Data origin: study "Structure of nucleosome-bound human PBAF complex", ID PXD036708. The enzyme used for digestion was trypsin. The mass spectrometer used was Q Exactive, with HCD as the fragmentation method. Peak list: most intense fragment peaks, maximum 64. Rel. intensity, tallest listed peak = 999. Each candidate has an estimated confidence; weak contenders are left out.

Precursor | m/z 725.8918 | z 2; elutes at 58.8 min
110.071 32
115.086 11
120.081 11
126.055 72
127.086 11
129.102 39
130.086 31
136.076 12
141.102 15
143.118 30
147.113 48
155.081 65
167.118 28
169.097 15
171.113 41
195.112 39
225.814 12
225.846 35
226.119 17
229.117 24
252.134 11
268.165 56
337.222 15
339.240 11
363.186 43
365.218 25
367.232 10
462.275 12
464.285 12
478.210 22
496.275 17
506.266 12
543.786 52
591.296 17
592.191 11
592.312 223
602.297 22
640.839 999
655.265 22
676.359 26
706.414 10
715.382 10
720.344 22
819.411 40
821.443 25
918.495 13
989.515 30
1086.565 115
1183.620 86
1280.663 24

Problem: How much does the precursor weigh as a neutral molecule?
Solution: With 1.00728 as the proton mass, (m/z − 1.00728) × 2 = 1449.769 Da.

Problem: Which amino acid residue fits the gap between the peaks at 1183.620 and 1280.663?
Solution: Between the peaks lies a gap of 97.043, matching proline (P), for which the residue mass is 97.053.

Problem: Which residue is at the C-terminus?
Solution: Lysine (K)

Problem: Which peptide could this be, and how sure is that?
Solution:
- VAPPPGIVEIDSEK [secure, 99%]

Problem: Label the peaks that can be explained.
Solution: {"147.11": "y_1 +K", "363.19": "y_3 +SE", "478.21": "y_4 +D", "591.30": "y_5 +I", "720.34": "y_6 +E", "819.41": "y_7 +V", "989.52": "y_9 +GI", "1086.57": "y_10 +P", "543.79": "y_10²⁺", "1183.62": "y_11 +P", "592.31": "y_11²⁺", "1280.66": "y_12 +P", "640.84": "y_12²⁺", "676.36": "y_13²⁺ +A", "171.11": "b_2 +VA", "268.17": "b_3 +P", "365.22": "b_4 +P", "462.28": "b_5 +P", "129.10": "y_1-H2O", "130.09": "y_1-NH3", "143.12": "a_2", "337.22": "a_4", "127.09": "int PG-CO", "141.10": "int AP-CO", "155.08": "int PG", "167.12": "int PP-CO", "169.10": "int AP", "195.11": "int PP", "229.12": "int VE", "252.13": "int PPG", "367.23": "int PGIV", "464.29": "int PPGIV", "496.28": "int PGIVE"}

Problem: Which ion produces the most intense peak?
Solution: m/z: 640.839 | Ion: y_12²⁺ | Description: the last 12 residues (PPPGIVEIDSEK), charge 2+